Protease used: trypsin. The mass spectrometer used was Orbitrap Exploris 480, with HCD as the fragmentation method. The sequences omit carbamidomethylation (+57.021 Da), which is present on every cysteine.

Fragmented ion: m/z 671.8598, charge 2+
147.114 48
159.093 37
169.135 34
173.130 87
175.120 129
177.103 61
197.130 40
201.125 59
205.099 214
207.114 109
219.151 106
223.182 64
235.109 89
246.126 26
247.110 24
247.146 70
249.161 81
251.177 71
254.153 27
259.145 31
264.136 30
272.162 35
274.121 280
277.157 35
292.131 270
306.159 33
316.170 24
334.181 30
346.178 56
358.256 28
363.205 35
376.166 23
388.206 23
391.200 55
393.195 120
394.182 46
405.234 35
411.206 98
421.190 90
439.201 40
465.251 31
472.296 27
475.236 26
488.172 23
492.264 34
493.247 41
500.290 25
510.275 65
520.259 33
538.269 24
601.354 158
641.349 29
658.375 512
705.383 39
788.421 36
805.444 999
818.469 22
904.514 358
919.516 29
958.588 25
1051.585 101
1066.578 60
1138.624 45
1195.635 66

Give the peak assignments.
int PV-CO 169.135
y1 175.120
a2 177.103
int PV 197.130
b2 205.099
int SF-CO 207.114
int FV-CO 219.151
int SF 235.109
int FV 247.146
int GPV 254.153
a3 264.136
b3-H2O 274.121
b3 292.131
y2 306.159
int SFV-H2O 316.170
int SFV 334.181
y3-NH3 388.206
int GSFV 391.200
y3 405.234
a4 411.206
b4-H2O 421.190
b4 439.201
a5 510.275
b5-H2O 520.259
b5 538.269
y5 601.354
y6-NH3 641.349
y6 658.375
y7-NH3 788.421
y7 805.444
y8 904.514
y9 1051.585
y10 1138.624
y11 1195.635

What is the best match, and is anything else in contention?
FGSFVFGPVVMR (prob. 90%)